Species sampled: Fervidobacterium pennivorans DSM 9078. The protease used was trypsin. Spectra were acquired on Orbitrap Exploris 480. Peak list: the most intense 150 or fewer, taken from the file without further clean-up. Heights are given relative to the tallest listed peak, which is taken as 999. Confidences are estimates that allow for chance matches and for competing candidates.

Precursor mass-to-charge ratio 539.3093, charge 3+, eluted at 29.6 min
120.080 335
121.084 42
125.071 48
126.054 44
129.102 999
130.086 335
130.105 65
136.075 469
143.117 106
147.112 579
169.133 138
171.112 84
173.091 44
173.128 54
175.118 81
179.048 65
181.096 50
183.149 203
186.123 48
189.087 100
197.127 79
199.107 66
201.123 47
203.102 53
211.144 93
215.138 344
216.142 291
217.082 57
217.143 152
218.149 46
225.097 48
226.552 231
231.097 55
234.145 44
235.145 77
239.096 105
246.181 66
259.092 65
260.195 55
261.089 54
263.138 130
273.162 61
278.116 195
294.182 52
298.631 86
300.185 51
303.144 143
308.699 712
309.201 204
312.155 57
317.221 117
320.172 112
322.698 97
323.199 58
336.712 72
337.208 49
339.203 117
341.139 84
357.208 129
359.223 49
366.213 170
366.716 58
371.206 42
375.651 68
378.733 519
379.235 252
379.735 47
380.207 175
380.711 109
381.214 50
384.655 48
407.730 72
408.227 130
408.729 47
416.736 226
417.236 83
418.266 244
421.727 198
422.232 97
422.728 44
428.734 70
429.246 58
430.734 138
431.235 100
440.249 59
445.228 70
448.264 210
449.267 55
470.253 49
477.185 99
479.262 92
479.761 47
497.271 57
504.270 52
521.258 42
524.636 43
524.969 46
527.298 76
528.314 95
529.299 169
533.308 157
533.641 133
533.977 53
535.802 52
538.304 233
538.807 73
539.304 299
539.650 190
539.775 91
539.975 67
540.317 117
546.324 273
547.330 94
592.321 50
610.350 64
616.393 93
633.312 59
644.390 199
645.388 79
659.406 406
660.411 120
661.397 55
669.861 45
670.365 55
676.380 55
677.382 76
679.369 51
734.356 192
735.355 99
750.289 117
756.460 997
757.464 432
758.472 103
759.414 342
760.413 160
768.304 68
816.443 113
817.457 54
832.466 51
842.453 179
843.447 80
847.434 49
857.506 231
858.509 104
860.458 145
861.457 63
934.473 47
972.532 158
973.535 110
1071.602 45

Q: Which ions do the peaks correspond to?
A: 147.112 = y1 +K, 260.195 = y2 +L, 317.221 = y3 +G, 418.266 = y4 +T, 546.324 = y5 +Q, 659.406 = y6 +L, 756.460 = y7 +P, 378.733 = y7 2+, 857.506 = y8 +T, 972.532 = y9 +D, 1071.602 = y10 +V, 320.172 = b2 +YR, 448.264 = b3 +K, 273.162 = b4 2+ +P, 644.390 = b5 +V, 322.698 = b5 2+, 759.414 = b6 +D, 380.207 = b6 2+, 860.458 = b7 +T, 430.734 = b7 2+, 479.262 = b8 2+ +P, 535.802 = b9 2+ +L, 129.102 = y1-H2O, 130.086 = y1-NH3, 201.123 = y4-NH3 2+, 528.314 = y5-H2O, 529.299 = y5-NH3, 303.144 = b2-NH3, 371.206 = b6-H2O 2+, 842.453 = b7-H2O, 421.727 = b7-H2O 2+, 470.253 = b8-H2O 2+, 669.861 = b12-H2O 2+, 616.393 = a5, 832.466 = a7, 533.308 = p-H2O 3+, 143.117 = int GL-CO, 169.133 = int PV-CO, 171.112 = int GL, 181.096 = int TP-H2O, 183.149 = int PL-CO, 189.087 = int DT-CO, 197.127 = int PV, 199.107 = int TP, 211.144 = int PL, 217.082 = int DT, 312.155 = int PVD, 339.203 = int PLQ, 440.249 = int KPVD, 497.271 = int PLQTG, 610.350 = int PLQTGL, 136.075 = immonium Y, 130.105 = y1-H2O M+1, 323.199 = b5 2+ M+1, 379.235 = y7 2+ M+1, 379.735 = y7 2+ M+2, 380.711 = b6 2+ M+1, 381.214 = b6 2+ M+2, 422.232 = b7-H2O 2+ M+1, 431.235 = b7 2+ M+1, 449.267 = b3 M+1, 479.761 = b8 2+ M+1, 533.641 = p-H2O 3+ M+1, 533.977 = p-H2O 3+ M+2, 547.330 = y5 M+1, 645.388 = b5 M+1, 660.411 = y6 M+1, 670.365 = b12-H2O 2+ M+1, 757.464 = y7 M+1, 758.472 = y7 M+2, 760.413 = b6 M+1, 858.509 = y8 M+1, 861.457 = b7 M+1, 973.535 = y9 M+1

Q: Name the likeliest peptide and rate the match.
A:
1) YRKPVDTPLQTGLK - 0.99

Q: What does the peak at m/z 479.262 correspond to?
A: Ion b8 2+ is the peak at m/z 479.262: the first 8 residues (YRKPVDTP), charge 2+.

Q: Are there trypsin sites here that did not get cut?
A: Uncut after R2; total 1.